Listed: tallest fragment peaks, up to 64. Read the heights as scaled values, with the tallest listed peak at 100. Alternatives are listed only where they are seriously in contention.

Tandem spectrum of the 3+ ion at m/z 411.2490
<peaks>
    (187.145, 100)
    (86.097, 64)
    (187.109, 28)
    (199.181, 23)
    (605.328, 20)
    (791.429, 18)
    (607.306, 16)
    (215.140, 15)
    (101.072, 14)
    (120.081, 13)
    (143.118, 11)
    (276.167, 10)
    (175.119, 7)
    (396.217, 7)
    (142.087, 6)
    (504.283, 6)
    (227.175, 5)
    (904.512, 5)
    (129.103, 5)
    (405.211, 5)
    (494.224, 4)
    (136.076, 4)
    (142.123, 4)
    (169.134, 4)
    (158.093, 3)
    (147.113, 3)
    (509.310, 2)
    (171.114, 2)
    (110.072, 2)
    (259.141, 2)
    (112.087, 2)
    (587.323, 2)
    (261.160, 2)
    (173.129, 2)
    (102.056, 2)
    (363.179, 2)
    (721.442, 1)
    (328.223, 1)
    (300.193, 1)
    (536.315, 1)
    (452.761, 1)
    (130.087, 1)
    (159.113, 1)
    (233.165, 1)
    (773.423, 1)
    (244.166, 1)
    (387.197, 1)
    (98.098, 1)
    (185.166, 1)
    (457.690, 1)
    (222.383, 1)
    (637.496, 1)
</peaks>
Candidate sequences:
1. TLLIK[Carboxymethyl]TVETR, 75%
2. something unlisted, 25%
Matched peaks: {"175.12": "y1", "276.17": "y2", "405.21": "y3", "504.28": "y4", "605.33": "y5", "791.43": "y6", "396.22": "y6^2", "904.51": "y7", "452.76": "y7^2", "215.14": "b2", "328.22": "b3", "158.09": "y1-NH3", "259.14": "y2-NH3", "387.20": "y3-H2O", "587.32": "y5-H2O", "773.42": "y6-H2O", "187.15": "a2", "199.18": "int LL-CO", "227.18": "int LL", "300.19": "int IK[Carboxymethyl]", "86.10": "immonium L/I", "102.06": "immonium E", "112.09": "immonium R-NH3"}

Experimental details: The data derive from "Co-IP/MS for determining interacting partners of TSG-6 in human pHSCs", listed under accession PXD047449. Biological source: Homo sapiens. Conditions of this sample: material: primary hepatic stellate cells; treatment: vehicle (PBS); time: 2 h; extract: anti-His tag co-immunoprecipitation. The protease used was trypsin. Run on Orbitrap Fusion, fragmented with HCD.